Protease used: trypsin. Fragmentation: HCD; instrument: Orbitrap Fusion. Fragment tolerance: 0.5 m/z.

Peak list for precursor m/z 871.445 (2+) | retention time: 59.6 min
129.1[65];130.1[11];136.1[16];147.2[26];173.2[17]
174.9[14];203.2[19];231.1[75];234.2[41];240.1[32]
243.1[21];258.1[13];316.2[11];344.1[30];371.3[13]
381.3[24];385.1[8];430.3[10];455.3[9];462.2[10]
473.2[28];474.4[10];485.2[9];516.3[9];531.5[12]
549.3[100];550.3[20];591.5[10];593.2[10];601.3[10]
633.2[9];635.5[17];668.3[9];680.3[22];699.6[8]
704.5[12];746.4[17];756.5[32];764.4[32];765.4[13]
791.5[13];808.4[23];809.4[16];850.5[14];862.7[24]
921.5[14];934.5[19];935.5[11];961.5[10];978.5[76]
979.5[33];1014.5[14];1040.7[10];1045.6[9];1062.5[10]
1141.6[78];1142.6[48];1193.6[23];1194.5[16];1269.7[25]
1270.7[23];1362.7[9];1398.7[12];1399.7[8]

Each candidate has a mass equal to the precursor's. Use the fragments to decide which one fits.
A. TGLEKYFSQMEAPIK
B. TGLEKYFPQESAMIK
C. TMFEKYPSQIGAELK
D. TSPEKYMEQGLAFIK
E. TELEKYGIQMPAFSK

Choice E (TELEKYGIQMPAFSK). Looking at matched b and y ions, we get 2 for A, 4 for B, 2 for C, 4 for D and 23 for E.

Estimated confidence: 99%
Assigned peaks:
y5	549.3
y10	1141.6
y9	978.5
b2	231.1
y1-H2O	129.1
y10 M+1	1142.6
y2	234.2
y9 M+1	979.5
b6	764.4
y13++	756.5
b3	344.1
b4	473.2
y1	147.2
y11	1269.7
precursor-H2O++	862.7
y3	381.3
y11 M+1	1270.7
b10	1193.6
y7	808.4
y6	680.3
y5 M+1	550.3
a2	203.2
b8	934.5
b6-H2O	746.4
y11++	635.5
immonium Y	136.1
b10 M+1	1194.5
y8	921.5
b6 M+1	765.4
y12	1398.7
b8 M+1	935.5
a3	316.2
y9-NH3	961.5
b5	601.3
b4 M+1	474.4
b9	1062.5
b9-NH3	1045.6
b4-H2O	455.3
y12 M+1	1399.7